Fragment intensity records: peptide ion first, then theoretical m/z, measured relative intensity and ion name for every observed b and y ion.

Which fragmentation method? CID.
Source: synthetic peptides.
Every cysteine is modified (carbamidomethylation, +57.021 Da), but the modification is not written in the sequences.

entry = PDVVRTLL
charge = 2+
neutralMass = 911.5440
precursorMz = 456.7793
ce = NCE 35
#peak_mz	RA	annotation
132.1019	0.02	y1
213.0870	0.77	b2
245.1860	0.04	y2
284.1661	0.11	b5^2
312.1554	0.36	b3
334.6899	0.16	b6^2
346.2336	0.02	y3
391.2320	0.99	b7^2
411.2238	0.09	b4
502.3347	0.38	y4
567.3250	0.16	b5
601.4032	0.80	y5
668.3726	0.14	b6
700.4716	1.00	y6
781.4567	0.28	b7
815.4985	0.45	y7

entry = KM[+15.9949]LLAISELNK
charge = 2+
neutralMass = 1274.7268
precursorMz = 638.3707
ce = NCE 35
#peak_mz	RA	annotation
261.1557	0.15	y2
276.1376	0.06	b2
374.2398	0.24	y3
389.2217	0.08	b3
444.2635	0.03	y8^2
502.3058	0.19	b4
503.2824	0.11	y4
508.2964	0.02	b9^2
565.3179	0.04	b10^2
573.3429	0.21	b5
574.3232	0.10	y10^2
590.3144	0.55	y5
686.4269	0.40	b6
703.3985	0.36	y6
773.4590	0.08	b7
774.4356	0.71	y7
887.5197	0.46	y8
902.5016	0.25	b8
1000.6037	0.64	y9
1015.5856	0.26	b9
1129.6285	0.20	b10
1147.6392	1.00	y10

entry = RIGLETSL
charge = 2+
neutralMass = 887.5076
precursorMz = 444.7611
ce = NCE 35
#peak_mz	RA	annotation
132.1019	0.13	y1
219.1339	0.37	y2
270.1924	0.04	b2
285.1739	0.02	b5^2
320.1816	0.26	y3
327.2139	0.05	b3
335.6978	0.02	b6^2
379.2138	0.35	b7^2
449.2242	0.09	y4
562.3083	0.01	y5
569.3406	0.48	b5
619.3297	0.03	y6
670.3882	0.64	b6
757.4203	1.00	b7

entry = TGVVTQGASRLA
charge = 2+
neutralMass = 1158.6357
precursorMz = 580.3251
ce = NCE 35
#peak_mz	RA	annotation
203.1390	0.06	y2
258.1448	0.09	b3
357.2133	0.17	b4
359.2401	0.20	y3
402.2221	0.06	y8^2
446.2722	0.36	y4
451.7563	0.03	y9^2
458.2609	0.10	b5
479.2592	0.54	b10^2
517.3093	0.17	y5
529.8013	0.01	y11^2
535.8013	0.61	b11^2
574.3307	0.45	y6
586.3195	0.05	b6
643.3409	0.05	b7
702.3893	0.36	y7
714.3781	0.14	b8
801.4101	0.09	b9
803.4370	1.00	y8
902.5054	0.06	y9
957.5112	0.24	b10
1070.5953	0.02	b11

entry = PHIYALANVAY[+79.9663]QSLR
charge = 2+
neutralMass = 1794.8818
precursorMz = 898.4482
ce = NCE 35
#peak_mz	RA	annotation
288.2030	0.03	y2
348.2030	0.12	b3
375.2350	0.05	y3
440.7374	0.01	b8^2
503.2936	0.13	y4
511.2664	0.08	b4
582.3035	0.33	b5
643.3187	0.02	y11^2
647.3050	0.01	b11^2
695.3875	0.49	b6
711.3343	0.02	b12^2
724.8503	0.03	y12^2
746.3233	0.38	y5
754.8503	0.02	b13^2
766.4246	0.59	b7
781.3923	0.03	y13^2
811.3923	0.01	b14^2
817.3604	0.69	y6
849.9218	0.49	y14^2
880.4676	0.53	b8
916.4288	0.26	y7
979.5359	0.45	b9
1030.4717	0.81	y8
1050.5731	0.30	b10
1101.5089	1.00	y9
1214.5929	0.67	y10
1285.6300	0.51	y11
1293.6028	0.19	b11
1421.6614	0.10	b12
1448.6934	0.67	y12
1508.6934	0.02	b13
1561.7775	0.41	y13
1621.7775	0.10	b14

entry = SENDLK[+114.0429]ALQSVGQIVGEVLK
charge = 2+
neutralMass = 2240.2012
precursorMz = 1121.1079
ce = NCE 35
#peak_mz	RA	annotation
359.2653	0.05	y3
488.3079	0.02	y4
521.3188	0.03	y10^2
545.3293	0.22	y5
559.2358	0.09	b5
644.3978	0.23	y6
685.4061	0.02	y13^2
742.8706	0.05	b13^2
757.4818	0.15	y7
801.3737	0.17	b6
841.9936	0.13	y15^2
848.9468	0.03	b15^2
872.4108	0.27	b7
885.5404	0.09	y8
898.5356	0.17	y16^2
942.5618	1.00	y9
956.0491	0.07	y17^2
985.4949	0.49	b8
1013.0706	0.04	y18^2
1041.6302	0.30	y10
1048.0552	0.12	b19^2
1077.5919	0.16	y19^2
1128.6624	0.35	y11
1200.5854	0.13	b10
1256.7208	0.47	y12
1299.6539	0.50	b11
1356.6754	0.09	b12
1369.8049	0.56	y13
1440.8420	0.94	y14
1484.7340	0.02	b13
1597.8180	0.10	b14
1682.9800	0.21	y15
1696.8865	0.32	b15
1753.9080	0.03	b16
1796.0640	0.03	y16
1882.9504	0.13	b17
1982.0189	0.08	b18

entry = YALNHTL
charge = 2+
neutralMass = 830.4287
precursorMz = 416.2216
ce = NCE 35
#peak_mz	RA	annotation
132.1019	0.02	y1
233.1496	0.03	y2
235.1077	0.51	b2
299.1714	0.04	y5^2
348.1918	0.07	b3
350.6743	0.08	b6^2
370.2085	0.04	y3
484.2514	0.19	y4
597.3355	1.00	y5
599.2936	0.04	b5
668.3726	0.16	y6
700.3413	0.05	b6

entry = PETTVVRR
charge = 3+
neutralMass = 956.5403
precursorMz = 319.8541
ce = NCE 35
#peak_mz	RA	annotation
175.1190	0.09	y1
227.1026	0.11	b2
265.1821	0.01	y4^2
315.7059	0.02	y5^2
331.2201	0.01	y2
366.2298	1.00	y6^2
392.2216	0.04	b7^2
429.1980	0.02	b4
430.2885	0.83	y3